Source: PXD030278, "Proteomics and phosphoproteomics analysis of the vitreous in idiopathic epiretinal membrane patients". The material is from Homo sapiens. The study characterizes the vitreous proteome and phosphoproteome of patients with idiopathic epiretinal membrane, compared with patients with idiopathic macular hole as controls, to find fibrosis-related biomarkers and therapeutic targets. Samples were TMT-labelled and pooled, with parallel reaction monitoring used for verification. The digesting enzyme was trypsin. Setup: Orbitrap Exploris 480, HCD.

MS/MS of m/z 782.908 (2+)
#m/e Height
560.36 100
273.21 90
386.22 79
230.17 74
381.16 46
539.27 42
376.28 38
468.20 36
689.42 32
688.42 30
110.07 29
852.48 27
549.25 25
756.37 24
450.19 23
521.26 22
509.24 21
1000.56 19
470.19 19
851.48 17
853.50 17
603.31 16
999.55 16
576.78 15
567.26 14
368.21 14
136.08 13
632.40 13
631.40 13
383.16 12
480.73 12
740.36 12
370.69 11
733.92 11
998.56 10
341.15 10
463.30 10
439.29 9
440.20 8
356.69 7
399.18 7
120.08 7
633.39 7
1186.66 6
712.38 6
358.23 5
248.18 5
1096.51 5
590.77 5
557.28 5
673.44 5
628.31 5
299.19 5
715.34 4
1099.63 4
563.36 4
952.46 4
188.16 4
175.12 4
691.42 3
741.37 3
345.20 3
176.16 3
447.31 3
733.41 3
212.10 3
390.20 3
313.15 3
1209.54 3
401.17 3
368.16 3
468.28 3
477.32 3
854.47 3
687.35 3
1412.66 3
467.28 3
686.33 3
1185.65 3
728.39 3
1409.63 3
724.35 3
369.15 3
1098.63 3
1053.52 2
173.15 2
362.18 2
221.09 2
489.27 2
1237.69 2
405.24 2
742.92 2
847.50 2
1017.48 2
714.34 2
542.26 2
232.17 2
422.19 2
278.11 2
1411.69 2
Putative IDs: {"(+229.16)-C(+47.98)SVFYGAPSK(+229.16)": "fairly high"}
Chemical formula: C64[13C]8H111N13[15N]2O21S | Calculated mass: 1563.8009 Da | Matched intensity: 41% | Bond coverage: 9 of 9 | Observed mass: 1563.801 Da
Assignments: {"imm(F)": 120.08, "imm(Y)": 136.08, "intact tag": 230.17, "int GAPS": 313.15, "int FYG": 368.16, "y1": 376.28, "b1": 381.16, "a2": 440.20, "b2-H2O": 450.19, "y2": 463.30, "b2": 468.20, "a3": 539.27, "b3-H2O": 549.25, "y3": 560.36, "b3": 567.26, "y4": 631.40, "y5": 688.42, "y6": 851.48, "y7": 998.56}